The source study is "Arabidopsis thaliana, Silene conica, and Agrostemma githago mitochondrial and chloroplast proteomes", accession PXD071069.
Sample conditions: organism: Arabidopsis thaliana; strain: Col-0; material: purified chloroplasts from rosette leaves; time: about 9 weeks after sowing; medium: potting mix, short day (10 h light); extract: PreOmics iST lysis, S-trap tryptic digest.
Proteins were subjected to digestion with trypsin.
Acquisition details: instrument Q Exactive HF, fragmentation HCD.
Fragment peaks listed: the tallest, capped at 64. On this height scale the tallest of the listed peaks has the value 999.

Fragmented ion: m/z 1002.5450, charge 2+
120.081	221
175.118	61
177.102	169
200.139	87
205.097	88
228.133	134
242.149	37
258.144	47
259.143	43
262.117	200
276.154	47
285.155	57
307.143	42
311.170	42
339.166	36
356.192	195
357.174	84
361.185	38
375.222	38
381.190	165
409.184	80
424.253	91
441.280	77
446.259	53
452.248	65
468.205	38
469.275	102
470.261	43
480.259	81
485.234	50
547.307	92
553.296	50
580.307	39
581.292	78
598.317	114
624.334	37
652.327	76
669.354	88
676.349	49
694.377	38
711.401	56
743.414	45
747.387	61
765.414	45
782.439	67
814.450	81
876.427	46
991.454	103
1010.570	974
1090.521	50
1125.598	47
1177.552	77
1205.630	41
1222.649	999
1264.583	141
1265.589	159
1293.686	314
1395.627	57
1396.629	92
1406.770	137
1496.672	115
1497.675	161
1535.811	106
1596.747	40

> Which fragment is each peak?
{"y11": 1222.649, "y9": 1010.570, "y12": 1293.686, "b4": 356.192, "y13": 1406.770, "internal IN": 228.133, "b6": 598.317, "y14": 1535.811, "b5": 469.275, "internal IN-CO": 200.139, "internal NIE": 357.174, "y7": 814.450, "b6-NH3": 581.292, "a5": 441.280, "b8": 782.439, "b5-NH3": 452.248, "y1": 175.118, "internal GIN": 285.155, "b7": 711.401, "y10": 1125.598, "y6": 743.414, "b8-NH3": 765.414, "internal INIE": 470.261, "y11-NH3": 1205.630, "b6-H2O": 580.307, "b7-NH3": 694.377, "b3": 242.149, "b4-NH3": 339.166}

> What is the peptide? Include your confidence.
- AGINIELAPDPVANQLNVR 0.99

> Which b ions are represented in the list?
b3, b4, b5, b6, b7 and b8.

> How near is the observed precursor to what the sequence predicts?
The deviation from the calculated m/z of 1002.5473 is -2.3 ppm.